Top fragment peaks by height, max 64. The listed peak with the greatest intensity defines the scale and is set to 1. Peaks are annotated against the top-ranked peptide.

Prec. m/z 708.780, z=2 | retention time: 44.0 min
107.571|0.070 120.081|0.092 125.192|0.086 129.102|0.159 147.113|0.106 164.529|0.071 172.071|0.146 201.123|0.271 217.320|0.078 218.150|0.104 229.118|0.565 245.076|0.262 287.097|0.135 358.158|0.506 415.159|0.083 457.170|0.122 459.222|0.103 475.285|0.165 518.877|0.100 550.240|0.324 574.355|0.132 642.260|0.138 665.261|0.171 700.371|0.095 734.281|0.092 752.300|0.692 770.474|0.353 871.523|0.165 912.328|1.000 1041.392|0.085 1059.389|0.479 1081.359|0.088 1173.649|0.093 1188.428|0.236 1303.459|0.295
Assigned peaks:
imm F	120.08
a2	201.12
b2	229.12
internal DE	245.08
b3	358.16
y4	550.24
b5	665.26
b6-H2O	734.28
b6	752.30
y7	912.33
y8-H2O	1041.39
y8	1059.39
y9	1188.43
y10	1303.46
Leading candidate: IDEFC[Carbamidomethyl]SDC[Carbamidomethyl]QSR (high)
Chemical formula: C55H85N17O23S2; Calculated mass: 1415.5446 Da; Explained intensity: 66%; Bonds covered: 7 of 10; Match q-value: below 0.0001; Source protein: Histidine--tRNA ligase (hisS, A0ABM5LZI4); Organism: Bacillus atrophaeus; Precursor neutral mass: 1415.545 Da
Probably mixed in: NGDQETPVVVQTK, charge 2, m/z 707.86; its peaks: y1 147.11, b2 172.07, b3 287.10, b4 415.16, y4 475.29, y5 574.36, y7 770.47, y8 871.52

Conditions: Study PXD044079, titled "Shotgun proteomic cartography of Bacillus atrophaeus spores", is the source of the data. The sample is from Bacillus atrophaeus ATCC 9372. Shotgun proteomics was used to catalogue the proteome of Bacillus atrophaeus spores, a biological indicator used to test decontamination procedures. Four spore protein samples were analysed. Sample conditions: strain: ATCC 9372; material: spores; extract: SDS-PAGE single band, trypsin digest. The sample was digested using trypsin. The spectra were recorded on Q Exactive HF.